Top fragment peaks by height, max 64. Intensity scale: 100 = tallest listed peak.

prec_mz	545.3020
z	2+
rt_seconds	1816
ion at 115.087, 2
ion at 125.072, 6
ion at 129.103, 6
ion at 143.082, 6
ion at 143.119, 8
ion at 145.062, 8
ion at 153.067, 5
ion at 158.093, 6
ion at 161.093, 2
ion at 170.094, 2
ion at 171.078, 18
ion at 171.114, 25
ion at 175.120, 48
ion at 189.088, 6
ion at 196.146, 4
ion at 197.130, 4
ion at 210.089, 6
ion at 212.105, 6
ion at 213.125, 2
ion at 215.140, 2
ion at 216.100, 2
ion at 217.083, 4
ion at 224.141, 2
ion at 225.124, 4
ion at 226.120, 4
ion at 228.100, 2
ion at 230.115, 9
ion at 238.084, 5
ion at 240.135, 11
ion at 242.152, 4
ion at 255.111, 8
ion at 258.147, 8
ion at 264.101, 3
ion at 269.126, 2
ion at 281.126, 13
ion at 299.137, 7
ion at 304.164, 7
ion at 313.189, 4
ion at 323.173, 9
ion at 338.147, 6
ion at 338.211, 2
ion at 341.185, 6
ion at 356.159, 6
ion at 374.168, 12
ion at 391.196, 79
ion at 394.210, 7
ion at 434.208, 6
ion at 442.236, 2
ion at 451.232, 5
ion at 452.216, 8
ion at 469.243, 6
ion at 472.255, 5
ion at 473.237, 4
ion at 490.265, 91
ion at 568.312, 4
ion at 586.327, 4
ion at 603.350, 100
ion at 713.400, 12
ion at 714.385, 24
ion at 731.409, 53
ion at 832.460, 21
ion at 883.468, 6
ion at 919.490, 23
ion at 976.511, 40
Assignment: LGSTQLVSER
ID confidence: near certain, 99%
Also possible: none
Calculated monoisotopic mass: 1088.5826 Da
Mass error: +6.3 ppm
Intensity explained: 80%
Cleavages seen: 9 of 9
From protein: Amyloid-beta A4 precursor protein-binding family A member 3 (APBA3, O96018)
Organism: Homo sapiens
Precursor neutral mass: 1088.589 Da
Order taken from the database: none
Annotation: 143.119 [a2+] | 145.062 [GS internal] | 158.093 [y1-NH3+] | 161.093 [ST-CO internal] | 171.078 [ST-H2O internal] | 171.114 [b2+] | 175.120 [y1+] | 189.088 [ST internal] | 212.105 [TQ-H2O internal] | 217.083 [SE internal] | 230.115 [TQ internal] | 240.135 [b3-H2O+] | 242.152 [QL internal] | 258.147 [b3+] | 304.164 [y2+] | 341.185 [b4-H2O+] | 374.168 [y3-NH3+] | 391.196 [y3+] | 469.243 [b5-H2O+] | 472.255 [y4-H2O+] | 473.237 [y4-NH3+] | 490.265 [y4+] | 586.327 [y5-NH3+] | 603.350 [y5+] | 713.400 [y6-H2O+] | 714.385 [y6-NH3+] | 731.409 [y6+] | 832.460 [y7+] | 919.490 [y8+] | 976.511 [y9+]

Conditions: Source organism: Homo sapiens. Fragment ions were generated by HCD.